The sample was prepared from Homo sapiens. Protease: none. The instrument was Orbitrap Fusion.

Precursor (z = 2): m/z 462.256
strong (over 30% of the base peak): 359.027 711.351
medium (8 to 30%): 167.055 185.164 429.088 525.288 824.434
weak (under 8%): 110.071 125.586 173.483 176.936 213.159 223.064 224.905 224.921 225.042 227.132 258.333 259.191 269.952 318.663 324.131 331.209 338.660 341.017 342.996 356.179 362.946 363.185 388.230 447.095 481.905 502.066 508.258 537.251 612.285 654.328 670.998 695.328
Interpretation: VLGEHGRGV, 0.99
Formula: C39H66N14O12; Intensity explained: 47%; Bond coverage: 6 of 8; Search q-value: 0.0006; Observed mass: 922.497 Da; Residues whose order the peaks leave open: R7-V9
Marked peaks: 110.07 -> immonium H; 185.16 -> a2; 213.16 -> b2; 318.66 -> y6-H2O(2+); 324.13 -> int. GEH; 331.21 -> y3; 356.18 -> y7(2+); 388.23 -> y4; 508.26 -> y5-NH3; 525.29 -> y5; 654.33 -> y6; 711.35 -> y7; 824.43 -> y8